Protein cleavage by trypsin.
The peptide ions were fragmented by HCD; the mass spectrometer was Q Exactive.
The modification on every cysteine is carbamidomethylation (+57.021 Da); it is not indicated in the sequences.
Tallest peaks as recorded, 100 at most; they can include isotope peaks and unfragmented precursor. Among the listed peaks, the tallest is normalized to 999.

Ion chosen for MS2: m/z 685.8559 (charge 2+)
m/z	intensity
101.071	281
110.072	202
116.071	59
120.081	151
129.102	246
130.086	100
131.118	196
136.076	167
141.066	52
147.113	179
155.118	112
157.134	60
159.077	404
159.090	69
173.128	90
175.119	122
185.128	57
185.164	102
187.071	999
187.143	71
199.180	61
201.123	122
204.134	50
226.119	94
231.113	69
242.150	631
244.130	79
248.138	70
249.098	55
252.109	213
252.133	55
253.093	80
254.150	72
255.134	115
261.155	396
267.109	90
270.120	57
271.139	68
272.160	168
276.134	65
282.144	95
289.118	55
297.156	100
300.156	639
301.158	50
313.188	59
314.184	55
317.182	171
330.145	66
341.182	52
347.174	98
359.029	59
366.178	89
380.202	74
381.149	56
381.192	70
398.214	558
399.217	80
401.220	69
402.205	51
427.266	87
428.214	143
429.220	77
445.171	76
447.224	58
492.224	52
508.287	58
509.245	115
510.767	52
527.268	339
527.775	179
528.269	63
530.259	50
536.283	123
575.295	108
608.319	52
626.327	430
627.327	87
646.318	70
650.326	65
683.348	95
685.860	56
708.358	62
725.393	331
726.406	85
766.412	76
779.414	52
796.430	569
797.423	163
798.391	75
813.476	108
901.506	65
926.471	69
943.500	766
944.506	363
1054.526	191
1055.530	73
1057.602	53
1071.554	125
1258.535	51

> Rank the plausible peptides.
DALQFAVVEHNK
Assignment confidence: confident

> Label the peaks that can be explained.
187.071 → b_2
943.500 → y_8
300.156 → b_3
242.150 → internal LQ
796.430 → y_7
398.214 → y_3
626.327 → y_5
159.077 → a_2
261.155 → y_2
944.506 → y_8 iso1
725.393 → y_6
101.071 → imm Q
129.102 → y_1-H2O
252.109 → internal HN
110.072 → imm H
1054.526 → y_9-NH3
147.113 → y_1
272.160 → a_3
120.081 → imm F
428.214 → b_4
1071.554 → y_9
536.283 → y_9^2
509.245 → y_4-H2O
130.086 → y_1-NH3
282.144 → b_3-H2O
267.109 → internal EH
366.178 → internal VEH
627.327 → y_5 iso1
399.217 → y_3 iso1
244.130 → y_2-NH3
429.220 → b_4 iso1
380.202 → y_3-H2O
1055.530 → y_9-NH3 iso1
381.192 → y_3-NH3
248.138 → internal QF-CO
646.318 → b_6
926.471 → y_8-NH3
276.134 → internal QF
157.134 → internal AL-CO
313.188 → internal ALQ
185.128 → internal AL
685.860 → precursor^2
381.149 → internal EHN
249.098 → internal EH-H2O
608.319 → y_5-H2O
301.158 → b_3 iso1

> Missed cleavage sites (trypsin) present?
None.